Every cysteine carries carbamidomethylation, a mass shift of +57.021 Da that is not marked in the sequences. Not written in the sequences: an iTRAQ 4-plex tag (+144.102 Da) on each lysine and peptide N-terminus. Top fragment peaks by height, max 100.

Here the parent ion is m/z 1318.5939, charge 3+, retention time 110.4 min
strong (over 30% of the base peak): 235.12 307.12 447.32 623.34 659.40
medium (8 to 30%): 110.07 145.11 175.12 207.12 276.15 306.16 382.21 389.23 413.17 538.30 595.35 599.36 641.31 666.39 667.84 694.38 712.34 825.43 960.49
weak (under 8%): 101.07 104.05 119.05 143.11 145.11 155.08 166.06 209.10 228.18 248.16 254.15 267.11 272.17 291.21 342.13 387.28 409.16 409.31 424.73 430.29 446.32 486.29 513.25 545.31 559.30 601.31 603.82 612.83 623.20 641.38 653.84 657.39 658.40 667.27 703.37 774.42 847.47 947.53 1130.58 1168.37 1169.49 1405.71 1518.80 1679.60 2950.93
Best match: MLPHAPGVQMQAIPEDAVHEDS[Phospho]GDEDGEDPDKR [near certain, 99%]
Modified residues: phosphorylation on S22
Formula: C156[13C]6H254N45[15N]2O62PS2
Error: +2.8 ppm
Intensity explained: 76%
Bonds covered: 17 of 32
Protein match: Histone deacetylase 2 (Hdac2, P70288)
Protein positions: 373-405
Precursor neutral mass: 3952.760 Da
Residues the ladder does not order: P6-G7, P14-D26, G27-E28, P30-D31
Fragment matches: immonium Q 101.07; immonium M 104.05; immonium H 110.07; PG internal 155.08; y1 175.12; PH-CO internal 207.12; HA internal 209.10; PH internal 235.12; a1 248.16; PGV internal 254.15; HE internal 267.11; b1 276.15; PHA internal 306.16; PED internal 342.13; PGVQ internal 382.21; b2 389.23; PEDA internal 413.17; b7++ 424.73; y2-NH3 430.29; y2 447.32; b3 486.29; PGVQM internal 513.25; b9++ 538.30; y3-NH3 545.31; PHAPGV internal 559.30; a4 595.35; b10++ 603.82; b4 623.34; PGVQMQ internal 641.31; y4-H2O 641.38; y4 659.40; a5 666.39; b11++ 667.84; b5 694.38; b12++ 703.37; y5 774.42; b8 947.53; y7 960.49; y20-H3PO4++ 1169.49; b12 1405.71; b13 1518.80

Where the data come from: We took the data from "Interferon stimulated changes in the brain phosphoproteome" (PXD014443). Sampled organism(s): Mus musculus. Sample details: material: primary astrocytes; extract: singly phosphorylated peptides; fraction: 2. Protein digestion was performed with trypsin. The experiment used Q Exactive as its mass spectrometer.